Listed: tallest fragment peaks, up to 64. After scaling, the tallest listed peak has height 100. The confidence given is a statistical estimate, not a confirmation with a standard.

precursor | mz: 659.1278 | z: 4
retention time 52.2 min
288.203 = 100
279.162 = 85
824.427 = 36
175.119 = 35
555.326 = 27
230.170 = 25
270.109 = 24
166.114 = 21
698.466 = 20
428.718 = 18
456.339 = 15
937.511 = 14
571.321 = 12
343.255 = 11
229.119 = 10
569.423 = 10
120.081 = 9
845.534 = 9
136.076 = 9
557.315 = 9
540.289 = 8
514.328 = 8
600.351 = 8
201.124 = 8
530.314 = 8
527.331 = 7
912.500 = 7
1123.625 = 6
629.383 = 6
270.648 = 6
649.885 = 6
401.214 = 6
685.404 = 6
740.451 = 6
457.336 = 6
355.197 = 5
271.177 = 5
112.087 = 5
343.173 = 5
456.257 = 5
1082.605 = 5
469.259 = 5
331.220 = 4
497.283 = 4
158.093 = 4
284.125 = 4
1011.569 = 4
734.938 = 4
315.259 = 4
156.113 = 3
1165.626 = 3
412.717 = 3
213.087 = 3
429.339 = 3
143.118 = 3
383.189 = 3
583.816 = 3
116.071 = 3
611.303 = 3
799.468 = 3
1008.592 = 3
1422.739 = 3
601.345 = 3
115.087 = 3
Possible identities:
#1 ARDIVPGDIVEVAVGDK[+229.1629]VPADIR - 75%
#2 ARDIVPGDIVEVAVGDK[+229.1629]VPADLR - 25%
Leucine and isoleucine cannot be told apart here.
Peak annotations under the best match:
* 112.09 = imm(R-17)
* 158.09 = y1-17
* 175.12 = y1
* 201.12 = int. DI-28
* 229.12 = int. DI
* 230.17 = whole tag
* 270.11 = int. PGD
* 271.18 = y2-17
* 284.13 = int. PAD
* 288.20 = y2
* 343.17 = b3
* 412.72 = b8^2+
* 429.34 = int. K[+229.1629]V-28
* 456.26 = b4
* 457.34 = int. K[+229.1629]V
* 469.26 = b9^2+
* 514.33 = y7^2+
* 527.33 = a5
* 530.31 = int. GDK[+229.1629]
* 555.33 = b5
* 571.32 = y5
* 600.35 = y9^2+
* 611.30 = int. PGDIVE
* 629.38 = int. VGDK[+229.1629]
* 649.89 = y10^2+
* 685.40 = y11^2+
* 734.94 = y12^2+
* 799.47 = y13^2+
* 824.43 = b8
* 937.51 = b9
* 1165.63 = b11

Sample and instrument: Species sampled: Mus musculus. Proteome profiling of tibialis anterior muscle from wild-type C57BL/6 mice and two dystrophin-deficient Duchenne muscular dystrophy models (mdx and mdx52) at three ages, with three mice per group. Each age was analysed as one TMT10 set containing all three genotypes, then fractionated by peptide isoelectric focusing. Recorded for this sample: strain: C57BL/6 background; material: tibialis anterior muscle; health: mixed: healthy and Duchenne muscular dystrophy models; time: 16 weeks of age; multiplexed genotypes: wild type, mdx, mdx52 (3 mice each); fraction: IEF fraction 35. The peptides result from digestion with trypsin. Run on Q Exactive, fragmented with HCD.